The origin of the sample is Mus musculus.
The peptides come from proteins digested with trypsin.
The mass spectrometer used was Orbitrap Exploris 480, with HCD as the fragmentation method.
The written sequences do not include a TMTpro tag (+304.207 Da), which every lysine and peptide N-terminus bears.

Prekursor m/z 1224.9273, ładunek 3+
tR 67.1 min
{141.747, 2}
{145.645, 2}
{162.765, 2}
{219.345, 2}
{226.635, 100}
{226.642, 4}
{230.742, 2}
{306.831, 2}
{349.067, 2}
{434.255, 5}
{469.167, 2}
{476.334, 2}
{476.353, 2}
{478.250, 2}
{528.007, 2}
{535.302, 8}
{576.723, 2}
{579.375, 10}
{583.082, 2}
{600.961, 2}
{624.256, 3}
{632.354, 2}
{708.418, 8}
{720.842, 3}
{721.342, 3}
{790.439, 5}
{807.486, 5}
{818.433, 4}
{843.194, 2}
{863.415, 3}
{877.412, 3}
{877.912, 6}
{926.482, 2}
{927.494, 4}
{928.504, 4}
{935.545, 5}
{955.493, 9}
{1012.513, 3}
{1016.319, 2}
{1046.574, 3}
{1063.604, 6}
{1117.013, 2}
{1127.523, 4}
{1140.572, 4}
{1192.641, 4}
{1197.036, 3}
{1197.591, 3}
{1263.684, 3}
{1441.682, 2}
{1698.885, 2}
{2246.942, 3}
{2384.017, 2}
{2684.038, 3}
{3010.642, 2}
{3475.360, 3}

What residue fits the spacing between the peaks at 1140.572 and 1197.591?
The separation is 57.019, consistent with glycine (G) at residue mass 57.021.

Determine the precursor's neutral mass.
Neutral mass: 3671.760 Da; formula: (m/z − 1.00728) × 3.

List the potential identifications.
ETPWHGQGQDQGQGPSQESAAEQGAVEKQ
P(correct): 99%

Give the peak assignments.
y2 579.375; y3 708.418; y4 807.486; y6 935.545; y7 1063.604; y8 1192.641; y9 1263.684; b1 434.255; b2 535.302; b3 632.354; b4 818.433; b5 955.493; b5^2 478.250; b6 1012.513; b7 1140.572; b8 1197.591; b10^2 720.842; b13^2 877.412; y7-17 1046.574; b20-17^2 1197.036; a4 790.439; a5 927.494; b10^2 isotope 721.342; b13^2 isotope 877.912; a5 isotope 928.504

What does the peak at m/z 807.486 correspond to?
The ion at m/z 807.486 is y4, corresponding to the last 4 residues (VEKQ), charge 1+.

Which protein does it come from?
Synaptophysin-like protein 2 (Sypl2, O89104), residues 236 to 264.

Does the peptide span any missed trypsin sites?
Missed sites: 1, after K28.